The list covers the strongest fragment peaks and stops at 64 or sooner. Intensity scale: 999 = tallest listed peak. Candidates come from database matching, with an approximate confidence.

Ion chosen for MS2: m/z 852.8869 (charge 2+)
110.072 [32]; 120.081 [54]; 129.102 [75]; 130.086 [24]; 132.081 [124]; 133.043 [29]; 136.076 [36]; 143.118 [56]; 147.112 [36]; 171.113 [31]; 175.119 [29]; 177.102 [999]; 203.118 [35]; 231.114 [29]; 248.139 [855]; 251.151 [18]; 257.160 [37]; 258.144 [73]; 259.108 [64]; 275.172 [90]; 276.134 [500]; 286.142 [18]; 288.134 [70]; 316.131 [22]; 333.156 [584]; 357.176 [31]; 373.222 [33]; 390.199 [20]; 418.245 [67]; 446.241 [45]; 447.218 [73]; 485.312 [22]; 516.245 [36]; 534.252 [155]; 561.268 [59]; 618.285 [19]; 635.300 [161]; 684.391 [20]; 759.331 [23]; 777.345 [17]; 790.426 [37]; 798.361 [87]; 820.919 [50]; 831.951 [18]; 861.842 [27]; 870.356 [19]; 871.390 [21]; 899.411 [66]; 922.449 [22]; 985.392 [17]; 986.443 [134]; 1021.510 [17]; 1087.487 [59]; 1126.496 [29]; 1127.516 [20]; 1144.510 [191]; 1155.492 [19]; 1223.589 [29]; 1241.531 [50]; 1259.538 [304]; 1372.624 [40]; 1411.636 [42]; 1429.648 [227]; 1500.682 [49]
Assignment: [Carbamidomethyl]-FAGIDGTSTYTSGDQK
Confidence: 0.80
Fragment assignments:
120.081,F immonium
129.102,y(1)-18
130.086,y(1)-17
136.076,Y immonium
143.118,int. GI-28
147.112,y(1)
171.113,int. GI
177.102,a(1)
248.139,a(2)
257.160,y(2)-18
258.144,y(2)-17
275.172,y(2)
276.134,b(2)
286.142,int. GID
333.156,b(3)
357.176,int. AGID
390.199,y(3)
418.245,a(4)
446.241,b(4)
447.218,y(4)
516.245,y(5)-18
534.252,y(5)
561.268,b(5)
618.285,b(6)
635.300,y(6)
798.361,y(7)
899.411,y(8)
986.443,y(9)
1087.487,y(10)
1126.496,y(11)-18
1144.510,y(11)
1241.531,y(12)-18
1259.538,y(12)
1372.624,y(13)
1411.636,y(14)-18
1429.648,y(14)
1500.682,y(15)

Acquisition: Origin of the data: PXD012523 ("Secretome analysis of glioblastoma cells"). The origin of the sample is Homo sapiens. Conditions of this sample: strain: LN308 glioblastoma cell line; material: conditioned medium (secretome); medium: serum-free DMEM; extract: ethanol-precipitated proteins, tryptic digest. enzyme=trypsin. Peptides were fragmented with HCD and the spectra were recorded on Q Exactive.